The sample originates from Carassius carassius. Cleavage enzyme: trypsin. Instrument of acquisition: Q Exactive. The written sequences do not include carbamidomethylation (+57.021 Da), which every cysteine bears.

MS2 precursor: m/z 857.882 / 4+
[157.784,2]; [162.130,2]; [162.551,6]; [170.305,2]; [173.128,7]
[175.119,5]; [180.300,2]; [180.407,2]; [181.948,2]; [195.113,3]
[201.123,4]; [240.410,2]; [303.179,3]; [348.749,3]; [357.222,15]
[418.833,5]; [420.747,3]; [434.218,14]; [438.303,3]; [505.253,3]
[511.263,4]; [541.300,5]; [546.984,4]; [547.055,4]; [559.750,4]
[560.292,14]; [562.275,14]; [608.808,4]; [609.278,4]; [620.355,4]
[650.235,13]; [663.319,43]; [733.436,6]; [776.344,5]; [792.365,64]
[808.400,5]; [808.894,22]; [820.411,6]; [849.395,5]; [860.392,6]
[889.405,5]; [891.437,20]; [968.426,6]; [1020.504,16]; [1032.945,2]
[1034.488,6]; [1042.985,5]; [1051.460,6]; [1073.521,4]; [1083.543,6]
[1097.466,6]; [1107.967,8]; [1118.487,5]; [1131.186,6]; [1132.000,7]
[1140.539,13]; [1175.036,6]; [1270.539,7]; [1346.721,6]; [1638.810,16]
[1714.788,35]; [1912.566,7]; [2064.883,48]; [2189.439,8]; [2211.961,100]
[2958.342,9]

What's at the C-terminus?
R, arginine.

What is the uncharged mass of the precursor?
Evaluating 4 × (m/z − 1.00728) gives 3427.499 Da.

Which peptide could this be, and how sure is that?
SIRPPS(ph)IGDDVFESRPNWEDCVETQMQR (confidence 98%)

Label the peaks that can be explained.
[(175.119, "y1+"), (303.179, "y2+"), (434.218, "y3+"), (562.275, "y4+"), (663.319, "y5+"), (792.365, "y6+"), (891.437, "y7+"), (1051.460, "y8+"), (968.426, "y15++"), (2064.883, "y16+"), (1032.945, "y16++"), (2211.961, "y17+"), (201.123, "b2+"), (357.222, "b3+"), (1118.487, "b10+"), (559.750, "b10++"), (609.278, "b11++"), (1132.000, "b19++"), (1097.466, "y17-H2O++"), (620.355, "b6-H3PO4+"), (733.436, "b7-H3PO4+"), (1020.504, "b10-H3PO4+"), (560.292, "b11-H3PO4++"), (1638.810, "b15-H3PO4+"), (860.392, "b15-NH3++"), (1140.539, "b20-H3PO4++"), (173.128, "a2+"), (195.113, "internal-PP")]

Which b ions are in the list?
b2, b3, b10, b11 and b19.

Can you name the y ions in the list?
y1, y2, y3, y4, y5, y6, y7, y8, y15, y16 and y17.

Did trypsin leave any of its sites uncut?
The peptide contains none.